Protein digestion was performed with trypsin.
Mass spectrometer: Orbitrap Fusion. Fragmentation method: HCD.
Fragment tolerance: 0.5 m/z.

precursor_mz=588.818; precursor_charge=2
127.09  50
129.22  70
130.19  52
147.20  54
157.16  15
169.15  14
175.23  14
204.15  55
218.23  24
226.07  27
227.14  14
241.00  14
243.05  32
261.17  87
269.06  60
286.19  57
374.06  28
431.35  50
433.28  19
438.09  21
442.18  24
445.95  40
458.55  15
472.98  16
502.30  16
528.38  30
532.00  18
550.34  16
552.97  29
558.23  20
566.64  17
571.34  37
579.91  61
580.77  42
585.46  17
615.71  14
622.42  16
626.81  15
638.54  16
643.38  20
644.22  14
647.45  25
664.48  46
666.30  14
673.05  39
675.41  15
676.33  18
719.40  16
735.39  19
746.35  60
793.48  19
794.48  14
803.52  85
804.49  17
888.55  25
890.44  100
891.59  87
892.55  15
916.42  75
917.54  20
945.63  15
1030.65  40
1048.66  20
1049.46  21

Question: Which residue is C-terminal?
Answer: Lysine, symbol K.

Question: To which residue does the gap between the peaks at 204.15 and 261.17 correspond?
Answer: Delta = 57.02; match: glycine (G) (residue mass 57.02).

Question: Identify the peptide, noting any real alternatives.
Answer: {"RGGAWFAGLGGK": 0.99}

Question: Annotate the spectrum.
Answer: 147.20 [y1], 204.15 [y2], 261.17 [y3], 431.35 [y5], 502.30 [y6], 528.38 [b5], 675.41 [b6], 746.35 [b7], 803.52 [b8], 916.42 [b9], 1030.65 [b11], 129.22 [a1 or y1-H2O], 243.05 [a3 or y3-H2O], 374.06 [y4 or b7^2], 888.55 [a9 or y9-H2O], 579.91 [precursor-H2O^2], 804.49 [b8 iso1], 917.54 [b9 iso1]

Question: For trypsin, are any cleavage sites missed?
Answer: 1 missed, following R1.

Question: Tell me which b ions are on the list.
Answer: b5, b6, b7, b8, b9 and b11.